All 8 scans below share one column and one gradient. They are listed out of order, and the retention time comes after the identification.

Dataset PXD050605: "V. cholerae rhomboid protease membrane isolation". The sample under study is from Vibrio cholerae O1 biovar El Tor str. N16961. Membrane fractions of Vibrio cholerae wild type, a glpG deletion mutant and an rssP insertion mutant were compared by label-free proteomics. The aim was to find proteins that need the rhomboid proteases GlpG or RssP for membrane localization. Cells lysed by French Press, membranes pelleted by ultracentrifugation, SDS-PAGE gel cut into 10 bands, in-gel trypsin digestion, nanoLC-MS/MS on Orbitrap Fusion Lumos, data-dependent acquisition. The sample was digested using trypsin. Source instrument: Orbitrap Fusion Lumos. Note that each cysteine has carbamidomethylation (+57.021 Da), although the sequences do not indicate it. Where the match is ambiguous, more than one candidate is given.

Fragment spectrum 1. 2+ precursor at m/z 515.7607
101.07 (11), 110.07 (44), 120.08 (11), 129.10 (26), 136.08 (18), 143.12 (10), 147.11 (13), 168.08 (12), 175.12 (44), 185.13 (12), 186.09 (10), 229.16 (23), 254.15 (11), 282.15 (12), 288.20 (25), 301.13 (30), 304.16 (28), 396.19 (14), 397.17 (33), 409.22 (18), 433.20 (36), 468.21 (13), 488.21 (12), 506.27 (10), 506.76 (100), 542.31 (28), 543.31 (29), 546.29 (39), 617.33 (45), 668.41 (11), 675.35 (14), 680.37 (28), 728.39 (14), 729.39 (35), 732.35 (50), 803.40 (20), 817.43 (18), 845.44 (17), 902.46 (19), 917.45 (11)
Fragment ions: [(506.76, "parent-H2O^2+"), (732.35, "y6"), (617.33, "y5"), (175.12, "y1"), (546.29, "y4"), (433.20, "y3"), (397.17, "b4-NH3"), (304.16, "y2"), (902.46, "y8"), (845.44, "y7"), (396.19, "b4-H2O"), (468.21, "b5-NH3"), (185.13, "int. AI"), (168.08, "b2-H2O"), (282.15, "b3-NH3"), (101.07, "a1"), (186.09, "b2")]
Suggested sequence: QGLDAIEER
Estimated probability: 99%
Retention time: 16.3 min

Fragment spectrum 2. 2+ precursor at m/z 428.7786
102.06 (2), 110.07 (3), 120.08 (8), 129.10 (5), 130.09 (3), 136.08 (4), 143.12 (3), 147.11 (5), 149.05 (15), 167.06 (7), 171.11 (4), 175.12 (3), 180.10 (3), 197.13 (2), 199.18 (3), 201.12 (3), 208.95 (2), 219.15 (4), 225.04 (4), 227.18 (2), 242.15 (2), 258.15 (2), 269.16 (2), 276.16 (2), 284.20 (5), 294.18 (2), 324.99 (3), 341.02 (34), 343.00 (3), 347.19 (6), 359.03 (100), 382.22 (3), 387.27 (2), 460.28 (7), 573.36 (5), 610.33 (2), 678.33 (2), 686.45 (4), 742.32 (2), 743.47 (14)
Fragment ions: [(743.47, "y7"), (460.28, "y4"), (347.19, "y3"), (573.36, "y5"), (129.10, "y1-H2O"), (147.11, "y1"), (284.20, "b3"), (686.45, "y6"), (171.11, "b2"), (130.09, "y1-NH3"), (143.12, "a2"), (276.16, "y2"), (102.06, "imm(E)"), (258.15, "y2-H2O")]
Suggested sequence: LGLLLAEK
Estimated probability: 99%
Retention time: 21.0 min

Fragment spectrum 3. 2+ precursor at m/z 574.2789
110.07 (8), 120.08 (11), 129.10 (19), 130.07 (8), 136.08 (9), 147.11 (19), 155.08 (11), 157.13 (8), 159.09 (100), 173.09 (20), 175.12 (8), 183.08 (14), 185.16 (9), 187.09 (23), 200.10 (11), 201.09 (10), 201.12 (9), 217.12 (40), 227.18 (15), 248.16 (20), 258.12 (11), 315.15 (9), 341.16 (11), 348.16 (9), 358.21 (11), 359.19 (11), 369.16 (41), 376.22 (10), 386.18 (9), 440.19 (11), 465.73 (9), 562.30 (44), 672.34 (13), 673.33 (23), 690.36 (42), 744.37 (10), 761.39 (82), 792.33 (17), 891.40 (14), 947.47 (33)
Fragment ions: [(159.09, "imm(W)"), (761.39, "y6"), (562.30, "y4"), (690.36, "y5"), (369.16, "b3-H2O"), (947.47, "y7"), (673.33, "y5-NH3"), (173.09, "a2"), (248.16, "y2"), (147.11, "y1"), (129.10, "y1-H2O"), (183.08, "b2-H2O"), (672.34, "y5-H2O"), (440.19, "b4-H2O"), (358.21, "y3-H2O"), (200.10, "int. AQ"), (258.12, "int. AW"), (359.19, "y3-NH3"), (744.37, "y6-NH3"), (376.22, "y3"), (201.09, "b2"), (465.73, "y7-NH3^2+"), (315.15, "int. QW"), (386.18, "int. WAQ")]
Suggested sequence: EAWAQWQTK
Estimated probability: 99%
Retention time: 19.1 min

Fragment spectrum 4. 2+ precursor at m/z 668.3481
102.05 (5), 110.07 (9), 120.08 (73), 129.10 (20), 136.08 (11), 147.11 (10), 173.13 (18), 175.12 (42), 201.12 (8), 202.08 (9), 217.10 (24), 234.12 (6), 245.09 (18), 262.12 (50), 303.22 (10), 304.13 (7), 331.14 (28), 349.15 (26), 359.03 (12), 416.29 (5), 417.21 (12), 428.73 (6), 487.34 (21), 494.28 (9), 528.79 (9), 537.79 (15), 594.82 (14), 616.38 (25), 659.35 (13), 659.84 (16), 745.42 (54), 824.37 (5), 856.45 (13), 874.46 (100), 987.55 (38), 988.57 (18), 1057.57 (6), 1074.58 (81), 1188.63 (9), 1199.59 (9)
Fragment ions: [(874.46, "y7"), (1074.58, "y9"), (120.08, "imm(F)"), (745.42, "y6"), (262.12, "b2"), (175.12, "y1"), (987.55, "y8"), (331.14, "b3-H2O"), (349.15, "b3"), (616.38, "y5"), (487.34, "y4"), (245.09, "b2-NH3"), (173.13, "int. SL-CO"), (659.84, "parent-NH3^2+"), (537.79, "y9^2+"), (594.82, "y10^2+"), (659.35, "parent-H2O^2+"), (856.45, "y7-H2O"), (303.22, "y2"), (528.79, "y9-H2O^2+"), (1188.63, "y10"), (494.28, "y8^2+"), (202.08, "int. NS"), (201.12, "int. SL"), (234.12, "a2"), (428.73, "y7-H2O^2+"), (416.29, "y3"), (102.05, "imm(E)")]
Suggested sequence: FNSLEEEAIKR
Estimated probability: 99%
Retention time: 16.6 min

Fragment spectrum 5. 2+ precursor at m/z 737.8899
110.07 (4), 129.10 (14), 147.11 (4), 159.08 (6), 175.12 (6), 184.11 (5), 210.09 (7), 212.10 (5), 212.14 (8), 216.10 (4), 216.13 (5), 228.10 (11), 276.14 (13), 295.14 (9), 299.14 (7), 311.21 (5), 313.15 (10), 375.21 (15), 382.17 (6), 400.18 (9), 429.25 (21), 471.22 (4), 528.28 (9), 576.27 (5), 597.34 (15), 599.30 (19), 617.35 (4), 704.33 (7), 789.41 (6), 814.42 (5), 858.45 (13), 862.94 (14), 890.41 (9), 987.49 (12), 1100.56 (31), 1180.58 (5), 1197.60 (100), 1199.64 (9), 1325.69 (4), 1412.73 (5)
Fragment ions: [(1100.56, "y11"), (429.25, "y4"), (375.21, "b3"), (597.34, "y6"), (129.10, "y1-H2O"), (858.45, "y9"), (276.14, "b2"), (987.49, "y10"), (1199.64, "y12"), (212.14, "b2-CH4SO"), (311.21, "b3-CH4SO"), (147.11, "y1")]
Suggested sequence: M[+15.9949]KVIEGGFPAPNAK
Estimated probability: 99%
Retention time: 16.2 min

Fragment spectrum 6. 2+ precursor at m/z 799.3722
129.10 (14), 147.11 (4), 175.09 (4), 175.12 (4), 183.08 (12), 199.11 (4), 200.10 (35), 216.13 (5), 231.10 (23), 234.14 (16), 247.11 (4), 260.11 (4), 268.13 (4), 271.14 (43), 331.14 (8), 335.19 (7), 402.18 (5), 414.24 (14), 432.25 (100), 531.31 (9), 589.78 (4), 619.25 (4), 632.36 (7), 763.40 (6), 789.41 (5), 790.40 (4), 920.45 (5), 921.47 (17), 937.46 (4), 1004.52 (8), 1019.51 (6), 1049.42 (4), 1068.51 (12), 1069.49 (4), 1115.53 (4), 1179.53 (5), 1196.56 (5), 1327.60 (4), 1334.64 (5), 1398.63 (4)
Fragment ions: [(432.25, "y4"), (271.14, "b3"), (200.10, "b2"), (921.47, "y9"), (234.14, "y2"), (129.10, "y1-H2O"), (414.24, "y4-H2O"), (1068.51, "y10"), (183.08, "b2-NH3"), (531.31, "y5"), (1004.52, "y10-CH4SO"), (331.14, "int. QAM"), (335.19, "y3"), (632.36, "y6"), (763.40, "y7"), (1179.53, "y11-NH3"), (402.18, "b4"), (1196.56, "y11"), (1334.64, "y13-CH4SO"), (216.13, "y2-H2O"), (260.11, "int. MQ"), (199.11, "int. PT"), (1327.60, "y12"), (1049.42, "b10-H2O"), (1398.63, "y13"), (589.78, "y11-H2O^2+"), (147.11, "y1")]
Suggested sequence: AQAMQM[+15.9949]GTMTVPTSK
Estimated probability: 98%
Retention time: 15.3 min

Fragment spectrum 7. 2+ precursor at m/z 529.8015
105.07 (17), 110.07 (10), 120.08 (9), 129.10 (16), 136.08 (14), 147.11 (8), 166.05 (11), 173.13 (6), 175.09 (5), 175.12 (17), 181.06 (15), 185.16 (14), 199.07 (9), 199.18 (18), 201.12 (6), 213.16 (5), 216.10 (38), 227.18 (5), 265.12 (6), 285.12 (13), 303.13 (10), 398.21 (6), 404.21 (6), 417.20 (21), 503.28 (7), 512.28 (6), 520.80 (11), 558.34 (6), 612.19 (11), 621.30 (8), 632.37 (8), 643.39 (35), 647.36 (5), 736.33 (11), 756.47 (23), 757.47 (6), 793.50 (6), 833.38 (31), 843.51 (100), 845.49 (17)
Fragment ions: [(843.51, "y7"), (216.10, "b2"), (643.39, "y5"), (756.47, "y6"), (199.18, "int. LI-CO"), (175.12, "y1"), (285.12, "b3-H2O"), (303.13, "b3"), (199.07, "b2-NH3"), (173.13, "int. SL-CO"), (398.21, "b4-H2O"), (201.12, "int. SL"), (227.18, "int. LI")]
Suggested sequence: SQSLINQLR
Estimated probability: 99%
Retention time: 18.6 min

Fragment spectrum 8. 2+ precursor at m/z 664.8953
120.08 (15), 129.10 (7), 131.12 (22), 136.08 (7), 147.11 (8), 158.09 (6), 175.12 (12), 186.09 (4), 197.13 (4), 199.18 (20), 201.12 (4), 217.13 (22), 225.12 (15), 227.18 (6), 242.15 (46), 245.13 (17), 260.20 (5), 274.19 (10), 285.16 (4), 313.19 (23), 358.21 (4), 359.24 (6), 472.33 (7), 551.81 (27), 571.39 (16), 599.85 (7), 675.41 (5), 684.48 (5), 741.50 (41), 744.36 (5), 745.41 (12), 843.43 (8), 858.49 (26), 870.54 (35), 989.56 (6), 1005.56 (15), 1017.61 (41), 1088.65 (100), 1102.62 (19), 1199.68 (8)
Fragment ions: [(551.81, "y9^2+"), (858.49, "y7"), (199.18, "a2"), (1102.62, "y9"), (1005.56, "y8"), (120.08, "imm(F)"), (745.41, "y6"), (147.11, "y1"), (129.10, "y1-H2O"), (227.18, "b2"), (744.36, "int. PFLEEQ"), (260.20, "y2"), (358.21, "int. IPF")]
Suggested sequence: LIPFLEEQVIK
Estimated probability: 99%
Further peaks fit a co-eluting peptide: LQAFEGIVIAIR [z=2] - y1 175.12, b2 242.15, b3 313.19, y3 359.24, y4 472.33, y5 571.39, y6 684.48, y7 741.50, y8 870.54, y9 1017.61, y10 1088.65
Retention time: 23.2 min